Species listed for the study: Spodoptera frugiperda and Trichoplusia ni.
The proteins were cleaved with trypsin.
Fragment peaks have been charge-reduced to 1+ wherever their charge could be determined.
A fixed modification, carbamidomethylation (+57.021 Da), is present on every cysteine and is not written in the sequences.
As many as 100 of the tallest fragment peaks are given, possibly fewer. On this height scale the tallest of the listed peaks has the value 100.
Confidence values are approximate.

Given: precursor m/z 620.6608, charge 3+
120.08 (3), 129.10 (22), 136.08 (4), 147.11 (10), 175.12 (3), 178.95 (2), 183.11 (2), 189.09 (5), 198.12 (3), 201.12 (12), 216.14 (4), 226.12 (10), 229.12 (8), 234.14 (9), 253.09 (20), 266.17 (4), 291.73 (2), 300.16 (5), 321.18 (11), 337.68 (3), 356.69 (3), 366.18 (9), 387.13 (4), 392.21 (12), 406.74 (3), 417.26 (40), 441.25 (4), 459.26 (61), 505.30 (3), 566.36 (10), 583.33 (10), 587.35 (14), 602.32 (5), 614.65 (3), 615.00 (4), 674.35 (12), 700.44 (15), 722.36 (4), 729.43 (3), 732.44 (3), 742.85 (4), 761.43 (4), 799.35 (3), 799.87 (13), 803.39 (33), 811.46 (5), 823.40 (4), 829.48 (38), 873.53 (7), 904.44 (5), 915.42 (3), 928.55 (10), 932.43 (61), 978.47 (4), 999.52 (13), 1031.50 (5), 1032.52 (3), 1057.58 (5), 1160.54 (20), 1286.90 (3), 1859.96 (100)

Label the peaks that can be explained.
120.08 imm F
129.10 y1-H2O
147.11 y1
198.12 internal PQ-CO
201.12 internal EV-CO
216.14 y2-H2O
226.12 internal PQ
229.12 internal EV
234.14 y2
337.68 b5^2
387.13 internal PCE
417.26 b3
441.25 y4-H2O
459.26 y4
587.35 y5
614.65 precursor-H2O^3
674.35 b5
700.44 y6
722.36 y12^2
803.39 b6
811.46 y7-H2O
829.48 y7
904.44 a7
928.55 y8
932.43 b7
1031.50 b8
1057.58 y9
1160.54 b9

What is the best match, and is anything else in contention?
RIFPCEEVELKPQSK (99%)

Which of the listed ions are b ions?
b3, b5, b6, b7, b8 and b9.

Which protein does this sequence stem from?
Tubulin-specific chaperone D (LOC113500838, A0A7E5WAT0, Trichoplusia ni), residues 935 to 949.

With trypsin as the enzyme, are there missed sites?
After R1; 1 in total.

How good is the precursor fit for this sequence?
The m/z calculates to 620.6610, so the error is -0.3 ppm.